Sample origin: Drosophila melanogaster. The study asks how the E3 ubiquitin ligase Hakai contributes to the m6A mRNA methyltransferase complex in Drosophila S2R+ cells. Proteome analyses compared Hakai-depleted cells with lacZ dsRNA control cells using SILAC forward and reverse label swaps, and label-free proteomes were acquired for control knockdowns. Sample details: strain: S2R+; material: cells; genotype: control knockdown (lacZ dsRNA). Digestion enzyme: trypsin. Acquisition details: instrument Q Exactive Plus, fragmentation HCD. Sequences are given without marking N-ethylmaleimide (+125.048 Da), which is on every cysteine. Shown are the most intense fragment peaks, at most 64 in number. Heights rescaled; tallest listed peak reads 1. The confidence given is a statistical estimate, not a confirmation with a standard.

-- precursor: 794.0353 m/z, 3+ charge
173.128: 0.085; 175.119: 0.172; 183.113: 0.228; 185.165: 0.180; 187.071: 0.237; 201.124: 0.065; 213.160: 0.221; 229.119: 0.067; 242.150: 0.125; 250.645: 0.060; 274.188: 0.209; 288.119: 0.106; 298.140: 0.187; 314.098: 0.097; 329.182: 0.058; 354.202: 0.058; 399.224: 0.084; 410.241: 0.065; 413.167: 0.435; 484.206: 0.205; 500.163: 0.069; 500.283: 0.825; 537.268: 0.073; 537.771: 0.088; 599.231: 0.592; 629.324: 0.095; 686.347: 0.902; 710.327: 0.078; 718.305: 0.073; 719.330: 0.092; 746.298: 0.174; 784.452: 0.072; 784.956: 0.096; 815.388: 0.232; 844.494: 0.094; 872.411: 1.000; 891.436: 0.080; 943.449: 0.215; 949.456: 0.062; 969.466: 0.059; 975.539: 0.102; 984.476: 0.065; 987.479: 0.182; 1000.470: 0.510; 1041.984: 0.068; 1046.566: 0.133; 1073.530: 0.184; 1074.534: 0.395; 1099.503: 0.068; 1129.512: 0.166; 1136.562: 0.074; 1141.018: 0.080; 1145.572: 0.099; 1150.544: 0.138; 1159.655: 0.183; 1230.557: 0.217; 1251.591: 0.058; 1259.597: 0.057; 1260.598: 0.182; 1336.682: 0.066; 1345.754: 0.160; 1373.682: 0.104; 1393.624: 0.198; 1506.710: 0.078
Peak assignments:
175.119  y1
183.113  b2
187.071  int DA
201.124  int EV-CO
229.119  int EV
250.645  y4++
274.188  y2
288.119  int TEG
298.140  b3
413.167  b4
484.206  b5
500.283  y4
599.231  b6
629.324  y5
686.347  y6
710.327  b13-H2O++
718.305  a7
719.330  b13++
746.298  b7
815.388  y7
872.411  y8
891.436  y16++
943.449  y9
969.466  b9-H2O
984.476  y18++
987.479  b9
1000.470  y10
1041.984  y19++
1099.503  y20++
1129.512  y11
1150.544  b10
1230.557  y12
1251.591  b11
1393.624  y13
1506.710  y14
Match: [Delta:H(2)C(2)]-VGDDADFKIYTEGAGEGEPEVR
Confidence: fairly high
Close rivals: nothing close
Monoisotopic mass: 2379.0866 Da
Matched intensity: 71%
Cleavages seen: 19 of 21
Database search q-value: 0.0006
Protein match: Filamin-A (cher, Q9VEN1)
Residues: 470-491